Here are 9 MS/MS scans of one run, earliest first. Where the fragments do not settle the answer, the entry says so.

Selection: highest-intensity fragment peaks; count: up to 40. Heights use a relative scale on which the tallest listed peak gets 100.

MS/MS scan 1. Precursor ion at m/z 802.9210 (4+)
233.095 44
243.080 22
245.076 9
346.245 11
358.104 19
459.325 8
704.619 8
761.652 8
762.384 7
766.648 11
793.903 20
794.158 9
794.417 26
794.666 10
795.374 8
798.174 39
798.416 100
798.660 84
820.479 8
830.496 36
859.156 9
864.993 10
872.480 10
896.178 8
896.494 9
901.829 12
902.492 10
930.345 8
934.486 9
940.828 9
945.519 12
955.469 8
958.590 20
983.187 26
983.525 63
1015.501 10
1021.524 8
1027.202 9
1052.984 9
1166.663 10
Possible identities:
1. EMDEEDKAFKQKQKEEQKKLEELKAK via the M+1 peak (0.85)
Observed mass: 3207.655 Da (M+1 peak)
Stretches of unproven order: E1-M2, D3-E4, E5-D6, K7-K12, Q13-K18, L20-E22, K24-K26
Peak identities: 798.416 p-17^4+ | 798.660 p-17^4+ isotope | 983.525 y24^3+ isotope | 233.095 a2 | 798.174 p-18^4+ | 830.496 y7 | 983.187 y24^3+ | 243.080 b2-18 | 958.590 y8 | 358.104 b3-18 | 901.829 y22^3+ | 346.245 y3 | 864.993 y14^2+ | 1052.984 b17-17^2+ | 245.076 internal DE | 459.325 y4 | 795.374 b13-18^2+ | 930.345 b8-18 | 820.479 y20^3+

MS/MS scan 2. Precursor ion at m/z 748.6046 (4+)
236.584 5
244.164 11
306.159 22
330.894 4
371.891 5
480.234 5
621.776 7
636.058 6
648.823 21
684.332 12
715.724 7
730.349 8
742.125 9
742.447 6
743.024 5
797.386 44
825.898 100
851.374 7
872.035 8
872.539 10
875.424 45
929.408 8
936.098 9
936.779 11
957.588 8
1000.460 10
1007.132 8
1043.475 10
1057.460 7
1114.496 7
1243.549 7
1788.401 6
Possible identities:
1. GQGSERANEAGGQVGPEAPRPPETSPEMR (0.90)
Precursor mass error: -0.3 ppm
Observed mass: 2990.389 Da
Stretches of unproven order: G1-Q2, G3-E9, P16-E17, P19-R20, P21-E27, M28-R29
Peak identities: 825.898 y15^2+ | 875.424 y16^2+ | 797.386 y14^2+ | 306.159 y2 | 648.823 y11^2+ | 684.332 y12^2+ | 1000.460 b10 | 1043.475 y9 | 936.098 y27^3+ | 929.408 b9 | 1057.460 b11 | 621.776 b13^2+ | 1114.496 b12

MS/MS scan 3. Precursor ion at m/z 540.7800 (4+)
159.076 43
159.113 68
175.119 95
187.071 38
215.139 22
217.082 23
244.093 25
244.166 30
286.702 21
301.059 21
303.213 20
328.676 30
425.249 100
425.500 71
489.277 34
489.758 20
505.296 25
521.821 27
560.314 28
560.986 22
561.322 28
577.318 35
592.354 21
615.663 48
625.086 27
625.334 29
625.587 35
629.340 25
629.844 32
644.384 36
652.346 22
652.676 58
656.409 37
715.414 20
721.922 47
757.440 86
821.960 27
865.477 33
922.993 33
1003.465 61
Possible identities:
1. ADQDSEAMKRLQAAGNAVKR via the M+1 peak (0.90)
Observed mass: 2159.091 Da (M+1 peak)
Stretches of unproven order: A1-D2, M8-K9, R10-A13, G15-V18
Peak identities: 175.119 y1 | 757.440 y14^2+ | 615.663 y17^3+ | 721.922 y13^2+ | 159.076 a2 | 187.071 b2 | 644.384 y6 | 577.318 y16^3+ | 922.993 y17^2+ | 865.477 y16^2+ | 821.960 y15^2+ | 244.093 internal DQ | 505.296 y14^3+ | 217.082 internal SE | 592.354 y11^2+ | 303.213 y2 | 715.414 y7

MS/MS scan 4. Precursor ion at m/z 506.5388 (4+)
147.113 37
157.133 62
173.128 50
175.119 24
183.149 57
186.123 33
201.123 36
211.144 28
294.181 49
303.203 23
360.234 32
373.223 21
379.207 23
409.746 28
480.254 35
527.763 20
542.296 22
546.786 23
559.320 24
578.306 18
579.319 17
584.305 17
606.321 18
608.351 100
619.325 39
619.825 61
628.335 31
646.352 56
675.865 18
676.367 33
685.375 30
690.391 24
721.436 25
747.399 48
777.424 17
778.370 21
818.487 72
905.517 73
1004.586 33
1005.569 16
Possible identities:
1. ISSGKSSPFKVSPLTFGRK (0.90)
Precursor mass error: -0.1 ppm
Observed mass: 2022.126 Da
Stretches of unproven order: I1-S2, S3-K10, T15-F16, G17-R18
Peak identities: 608.351 y5 | 905.517 y8 | 818.487 y7 | 173.128 a2 | 147.113 y1 | 201.123 b2 | 1004.586 y9 | 360.234 y3 | 409.746 y7^2+ | 721.436 y6 | 559.320 internal PFKVS | 542.296 b6-18 | 373.223 internal PFK

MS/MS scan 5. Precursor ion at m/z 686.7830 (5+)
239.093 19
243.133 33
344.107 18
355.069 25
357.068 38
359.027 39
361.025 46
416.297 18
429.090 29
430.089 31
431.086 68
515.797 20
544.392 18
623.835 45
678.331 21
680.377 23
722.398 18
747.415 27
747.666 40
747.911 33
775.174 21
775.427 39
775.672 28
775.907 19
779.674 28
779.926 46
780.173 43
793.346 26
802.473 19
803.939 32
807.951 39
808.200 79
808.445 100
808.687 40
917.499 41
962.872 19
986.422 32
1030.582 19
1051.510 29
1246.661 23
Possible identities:
1. SIIETMKDQQKREIKQLLSELDEEKKIR via the M+1 peak (0.90)
Observed mass: 3428.879 Da (M+1 peak)
Stretches of unproven order: S1-L17, S19-E20, K26-R28
Peak identities: 623.835 y10^2+ | 917.499 y7 | 1246.661 y10 | 680.377 y11^2+ | 515.797 y8^2+ | 802.473 y6 | 1030.582 y8 | 544.392 y4 | 416.297 y3

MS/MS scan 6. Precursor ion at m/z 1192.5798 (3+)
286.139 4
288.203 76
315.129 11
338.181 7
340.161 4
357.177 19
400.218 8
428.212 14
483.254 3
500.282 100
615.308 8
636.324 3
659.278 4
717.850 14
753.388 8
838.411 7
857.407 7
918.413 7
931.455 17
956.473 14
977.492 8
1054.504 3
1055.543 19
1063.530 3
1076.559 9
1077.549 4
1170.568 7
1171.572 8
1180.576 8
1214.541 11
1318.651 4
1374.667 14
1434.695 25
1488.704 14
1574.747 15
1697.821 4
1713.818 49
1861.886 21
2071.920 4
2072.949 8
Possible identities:
1. ADIGAPSGFKHVSHVGWDPQNGFDVNNLDPDLR via the M+1 peak (0.90)
Observed mass: 3574.718 Da (M+1 peak)
Stretches of unproven order: A1-G4, P6-V15, G16-D18, P19-Q20, G22-F23, N26-L28, P30-D31, L32-R33
Peak identities: 500.282 y4 | 288.203 y2 | 1713.818 y15 | 1861.886 b18 | 357.177 b4 | 1055.543 y9 | 931.455 b18^2+ | 1374.667 y12 | 1488.704 y13 | 956.473 y8 | 428.212 b5 | 400.218 a5 | 1171.572 y10 isotope | 615.308 y5 | 1170.568 y10 | 857.407 y15^2+ | 2071.920 y18 | 659.278 internal PQNGFD | 286.139 internal DIG | 340.161 internal PQN | 483.254 y4-17 | 1063.530 b11-18

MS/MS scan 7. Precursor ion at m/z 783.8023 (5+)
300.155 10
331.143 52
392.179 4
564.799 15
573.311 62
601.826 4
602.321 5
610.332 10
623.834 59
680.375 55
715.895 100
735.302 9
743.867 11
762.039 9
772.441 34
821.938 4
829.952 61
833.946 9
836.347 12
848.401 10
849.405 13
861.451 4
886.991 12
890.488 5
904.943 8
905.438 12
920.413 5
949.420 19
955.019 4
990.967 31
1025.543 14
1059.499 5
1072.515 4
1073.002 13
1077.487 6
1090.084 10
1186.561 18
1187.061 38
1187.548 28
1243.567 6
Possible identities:
1. KGTDDSMTLQSQKFQIGDYLDIAITPPNRAPPPSGR (0.90)
Precursor mass error: +3.0 ppm
Observed mass: 3913.975 Da
Stretches of unproven order: K1-M7, S11-Q15, P26-A30, P31-R36
Peak identities: 715.895 y14^2+ | 573.311 y11^2+ | 829.952 y16^2+ | 623.834 y12^2+ | 680.375 y13^2+ | 1187.061 b21^2+ isotope | 772.441 y15^2+ | 990.967 b18^2+ | 949.420 b9 | 1186.561 b21^2+ | 564.799 y11-17^2+ | 1025.543 y19^2+ | 836.347 b8 | 905.438 b16^2+ isotope | 610.332 y6 | 300.155 internal DIA | 848.401 b15^2+ | 735.302 b7 | 904.943 b16^2+ | 1077.487 b10 | 392.179 internal DYL | 1072.515 b19^2+

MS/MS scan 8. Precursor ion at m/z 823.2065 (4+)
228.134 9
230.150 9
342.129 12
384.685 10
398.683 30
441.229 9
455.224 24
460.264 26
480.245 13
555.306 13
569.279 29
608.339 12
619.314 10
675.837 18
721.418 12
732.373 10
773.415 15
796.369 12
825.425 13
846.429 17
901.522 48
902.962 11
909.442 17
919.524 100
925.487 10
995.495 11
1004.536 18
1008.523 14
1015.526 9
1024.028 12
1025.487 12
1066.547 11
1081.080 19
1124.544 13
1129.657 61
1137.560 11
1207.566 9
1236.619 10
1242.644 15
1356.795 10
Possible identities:
1. TKENDAHLVEVNLNNIKNIPIPTLKDFAK via the M+1 peak (0.90)
Observed mass: 3288.797 Da (M+1 peak)
Stretches of unproven order: T1-K2, E3-H7, V9-E10, P20-I21, P22-T23, D26-K29
Peak identities: 919.524 y8 | 1129.657 y10 | 901.522 y8-18 | 398.683 b7^2+ | 569.279 b10^2+ | 460.264 y8^2+ | 455.224 b8^2+ | 675.837 b12^2+ | 846.429 b15^2+ | 909.442 b8 | 480.245 y4 | 608.339 y5 | 1024.028 b18^2+ | 721.418 y6 | 902.962 b16^2+ | 1137.560 b10 | 1356.795 y12 | 1236.619 b11 | 732.373 b13^2+ | 230.150 b2 | 228.134 internal NL | 1015.526 b18-17^2+

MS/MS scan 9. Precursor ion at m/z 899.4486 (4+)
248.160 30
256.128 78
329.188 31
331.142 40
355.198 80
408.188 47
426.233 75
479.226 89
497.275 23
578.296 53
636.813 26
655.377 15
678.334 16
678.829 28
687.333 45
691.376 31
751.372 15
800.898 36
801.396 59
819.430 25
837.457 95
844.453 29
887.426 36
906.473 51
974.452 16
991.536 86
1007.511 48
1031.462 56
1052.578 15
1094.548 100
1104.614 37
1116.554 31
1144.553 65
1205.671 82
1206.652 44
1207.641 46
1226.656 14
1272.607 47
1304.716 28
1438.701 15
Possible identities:
1. SVAQRTEDSGLQTQVIAAATQC(+57.02)ALSTSQLVAC(+57.02)TK via the M+1 peak (0.50)
2. SVAQRTEDSGLQTQVIAAATQ(+0.98)C(+57.02)ALSTSQLVAC(+57.02)TK (0.35)
Observed mass: 3593.765 Da (M+1 peak)
Peak identities under the best match: 1094.548 y10 | 479.226 y4 | 1144.553 b11 | 801.396 b15^2+ isotope | 1031.462 b10 | 578.296 y5 | 906.473 y8 | 1007.511 y9 | 1272.607 b12 | 408.188 y3 | 1207.641 y11 | 687.333 b13^2+ | 331.142 internal VAC(+57.02) | 800.898 b15^2+ | 887.426 b8 | 691.376 y6 | 1116.554 a11 | 248.160 y2 | 678.829 b13-17^2+ | 636.813 b12^2+ | 819.430 y7 | 974.452 b9 | 678.334 b13-18^2+ | 1438.701 y13 | 751.372 b14^2+

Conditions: Species: Homo sapiens. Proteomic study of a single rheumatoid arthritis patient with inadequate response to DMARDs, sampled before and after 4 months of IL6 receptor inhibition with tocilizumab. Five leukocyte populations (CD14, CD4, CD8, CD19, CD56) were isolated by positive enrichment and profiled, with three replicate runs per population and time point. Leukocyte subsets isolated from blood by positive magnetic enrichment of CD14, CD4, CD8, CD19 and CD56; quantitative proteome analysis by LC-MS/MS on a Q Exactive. Sample conditions: clinical group: rheumatoid arthritis; material: CD14+ monocytes; method: LC-MS/MS Q Exactive. Enzyme used for proteolysis: trypsin. MS/MS fragmentation: HCD.